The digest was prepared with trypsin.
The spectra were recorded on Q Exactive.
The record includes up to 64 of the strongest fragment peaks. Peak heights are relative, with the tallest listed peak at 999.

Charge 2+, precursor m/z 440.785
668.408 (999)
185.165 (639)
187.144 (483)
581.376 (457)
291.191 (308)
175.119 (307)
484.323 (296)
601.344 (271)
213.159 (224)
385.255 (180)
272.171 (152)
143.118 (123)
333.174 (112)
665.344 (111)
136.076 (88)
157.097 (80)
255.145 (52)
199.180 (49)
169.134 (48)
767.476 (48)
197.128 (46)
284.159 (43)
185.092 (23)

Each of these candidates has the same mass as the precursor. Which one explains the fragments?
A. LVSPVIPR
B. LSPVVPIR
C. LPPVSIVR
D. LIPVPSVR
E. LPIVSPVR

Answer: A
b and y ion matches: 9 for A, 4 for B, 2 for C, 2 for D and 2 for E.

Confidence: firm
Peak identities:
internal SP-CO	157.10
internal PV-CO	169.13
y1	175.12
internal SP	185.09
a2	185.17
internal PV	197.13
b2	213.16
y2-NH3	255.15
y2	272.17
internal VSP	284.16
y5++	291.19
y3	385.26
y4	484.32
y5	581.38
y6	668.41
y7	767.48